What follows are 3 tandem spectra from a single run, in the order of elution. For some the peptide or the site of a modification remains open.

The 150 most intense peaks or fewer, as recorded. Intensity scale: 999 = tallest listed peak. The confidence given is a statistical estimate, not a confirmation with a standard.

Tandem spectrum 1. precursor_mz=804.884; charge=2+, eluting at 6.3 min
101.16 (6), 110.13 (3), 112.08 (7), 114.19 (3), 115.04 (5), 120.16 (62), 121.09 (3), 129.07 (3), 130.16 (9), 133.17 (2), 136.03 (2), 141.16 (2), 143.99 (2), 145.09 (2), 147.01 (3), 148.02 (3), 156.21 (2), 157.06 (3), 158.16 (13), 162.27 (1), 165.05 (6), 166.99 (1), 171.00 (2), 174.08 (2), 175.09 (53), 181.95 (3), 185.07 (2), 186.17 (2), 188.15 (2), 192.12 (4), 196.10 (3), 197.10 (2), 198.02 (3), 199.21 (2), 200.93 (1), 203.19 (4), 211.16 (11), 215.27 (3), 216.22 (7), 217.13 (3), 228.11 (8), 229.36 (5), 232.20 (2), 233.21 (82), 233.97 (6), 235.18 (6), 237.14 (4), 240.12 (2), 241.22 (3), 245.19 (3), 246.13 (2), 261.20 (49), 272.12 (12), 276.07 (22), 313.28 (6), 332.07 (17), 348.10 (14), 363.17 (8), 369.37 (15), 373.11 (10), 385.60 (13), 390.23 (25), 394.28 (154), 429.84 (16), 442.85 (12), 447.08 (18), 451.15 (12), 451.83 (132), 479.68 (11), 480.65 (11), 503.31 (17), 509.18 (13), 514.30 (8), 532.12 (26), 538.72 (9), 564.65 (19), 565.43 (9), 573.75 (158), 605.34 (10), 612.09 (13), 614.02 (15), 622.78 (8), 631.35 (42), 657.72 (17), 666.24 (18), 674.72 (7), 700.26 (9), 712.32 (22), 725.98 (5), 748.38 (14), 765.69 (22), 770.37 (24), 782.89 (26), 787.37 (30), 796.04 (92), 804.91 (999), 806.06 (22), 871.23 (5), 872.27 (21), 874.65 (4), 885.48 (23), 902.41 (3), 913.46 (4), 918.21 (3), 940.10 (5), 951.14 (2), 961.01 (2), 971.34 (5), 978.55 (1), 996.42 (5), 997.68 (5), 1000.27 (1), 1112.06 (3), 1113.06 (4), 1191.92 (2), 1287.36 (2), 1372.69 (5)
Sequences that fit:
#1 LFSDEDDRQINTR (confident)
Modified residues: none
Formula: C66H105N21O26
Stretches of unproven order: none
Peak assignments: 175.09 -> y1; 276.07 -> y2; 390.23 -> y3; 503.31 -> y4; 631.35 -> y5; 787.37 -> y6; 394.28 -> y6 2+; 451.83 -> y7 2+; 509.18 -> y8 2+; 573.75 -> y9 2+; 674.72 -> y11 2+; 748.38 -> y12 2+; 261.20 -> b2; 348.10 -> b3; 157.06 -> y1-H2O; 158.16 -> y1-NH3; 373.11 -> y3-NH3; 770.37 -> y6-NH3; 885.48 -> y7-NH3; 233.21 -> a2; 796.04 -> parent-H2O 2+; 120.16 -> imm. F

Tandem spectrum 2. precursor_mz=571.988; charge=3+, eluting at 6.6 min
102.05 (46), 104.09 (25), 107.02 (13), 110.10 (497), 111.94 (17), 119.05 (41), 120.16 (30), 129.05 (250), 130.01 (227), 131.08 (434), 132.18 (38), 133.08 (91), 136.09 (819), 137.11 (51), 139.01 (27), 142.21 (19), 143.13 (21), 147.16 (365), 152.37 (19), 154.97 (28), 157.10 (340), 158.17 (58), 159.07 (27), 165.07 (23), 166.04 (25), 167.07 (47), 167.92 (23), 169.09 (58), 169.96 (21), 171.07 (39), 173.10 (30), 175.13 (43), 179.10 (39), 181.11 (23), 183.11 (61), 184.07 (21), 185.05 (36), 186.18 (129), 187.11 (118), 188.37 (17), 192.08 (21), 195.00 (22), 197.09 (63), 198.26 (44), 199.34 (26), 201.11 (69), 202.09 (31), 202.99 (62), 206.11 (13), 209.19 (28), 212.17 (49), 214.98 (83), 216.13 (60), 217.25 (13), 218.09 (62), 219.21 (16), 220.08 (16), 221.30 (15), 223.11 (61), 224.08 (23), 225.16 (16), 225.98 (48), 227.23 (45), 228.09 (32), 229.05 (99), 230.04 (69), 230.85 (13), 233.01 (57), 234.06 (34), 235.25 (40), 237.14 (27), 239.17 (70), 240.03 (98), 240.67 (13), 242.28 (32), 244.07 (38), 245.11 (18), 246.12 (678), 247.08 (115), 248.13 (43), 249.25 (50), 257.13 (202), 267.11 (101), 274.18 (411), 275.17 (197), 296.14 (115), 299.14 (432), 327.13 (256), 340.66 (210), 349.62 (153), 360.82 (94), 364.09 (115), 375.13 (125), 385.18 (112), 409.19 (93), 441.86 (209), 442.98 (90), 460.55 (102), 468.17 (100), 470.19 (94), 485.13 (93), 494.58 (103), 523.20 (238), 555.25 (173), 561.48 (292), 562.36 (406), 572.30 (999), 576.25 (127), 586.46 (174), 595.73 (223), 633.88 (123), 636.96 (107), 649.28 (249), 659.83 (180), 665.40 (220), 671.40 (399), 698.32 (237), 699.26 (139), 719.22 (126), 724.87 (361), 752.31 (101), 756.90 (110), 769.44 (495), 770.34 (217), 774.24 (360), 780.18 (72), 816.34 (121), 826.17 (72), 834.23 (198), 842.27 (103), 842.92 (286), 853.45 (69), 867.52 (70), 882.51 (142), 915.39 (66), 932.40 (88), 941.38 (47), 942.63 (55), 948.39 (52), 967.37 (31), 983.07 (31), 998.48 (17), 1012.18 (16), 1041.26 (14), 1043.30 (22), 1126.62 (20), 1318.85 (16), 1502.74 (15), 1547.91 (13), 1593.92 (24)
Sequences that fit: no peptide assigned

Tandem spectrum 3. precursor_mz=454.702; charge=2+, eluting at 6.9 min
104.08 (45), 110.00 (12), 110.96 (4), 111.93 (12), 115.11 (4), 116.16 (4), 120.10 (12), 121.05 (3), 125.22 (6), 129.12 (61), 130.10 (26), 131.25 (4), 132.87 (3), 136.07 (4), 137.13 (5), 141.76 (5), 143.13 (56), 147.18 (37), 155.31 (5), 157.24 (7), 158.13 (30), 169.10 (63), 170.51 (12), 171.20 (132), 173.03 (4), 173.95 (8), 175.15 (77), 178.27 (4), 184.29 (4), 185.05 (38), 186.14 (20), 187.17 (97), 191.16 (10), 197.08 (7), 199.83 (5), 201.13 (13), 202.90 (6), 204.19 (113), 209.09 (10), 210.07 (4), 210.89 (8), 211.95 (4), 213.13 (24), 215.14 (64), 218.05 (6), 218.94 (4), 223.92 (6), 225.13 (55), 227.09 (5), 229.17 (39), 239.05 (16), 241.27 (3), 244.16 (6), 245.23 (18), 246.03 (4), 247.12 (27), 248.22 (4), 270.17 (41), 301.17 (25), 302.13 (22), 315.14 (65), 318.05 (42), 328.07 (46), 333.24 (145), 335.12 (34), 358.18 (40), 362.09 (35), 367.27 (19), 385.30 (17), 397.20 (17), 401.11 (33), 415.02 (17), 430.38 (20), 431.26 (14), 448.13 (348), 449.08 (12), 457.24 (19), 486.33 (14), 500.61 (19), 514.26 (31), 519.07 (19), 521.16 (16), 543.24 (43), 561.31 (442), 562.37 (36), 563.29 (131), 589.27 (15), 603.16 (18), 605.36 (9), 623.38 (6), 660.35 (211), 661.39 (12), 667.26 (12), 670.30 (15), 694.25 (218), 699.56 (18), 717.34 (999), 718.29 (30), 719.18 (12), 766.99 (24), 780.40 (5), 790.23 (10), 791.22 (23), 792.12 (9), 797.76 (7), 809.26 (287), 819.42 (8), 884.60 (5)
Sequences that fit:
#1 VDMDIC[Carbamidomethyl]R (confident)
Modified residues: carbamidomethylation on C6
Formula: C35H61N11O13S2
Stretches of unproven order: none
Peak assignments: 175.15 -> y1; 335.12 -> y2; 448.13 -> y3; 563.29 -> y4; 694.25 -> y5; 809.26 -> y6; 215.14 -> b2; 158.13 -> y1-NH3; 791.22 -> y6-H2O; 328.07 -> b3-H2O; 187.17 -> a2; 104.08 -> imm. M; 449.08 -> y3 13C; 792.12 -> y6-H2O 13C

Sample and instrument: Peptides were produced with trypsin as the protease. MS instrument: Orbitrap Fusion Lumos. Expect fragment mass errors of up to 0.5 m/z.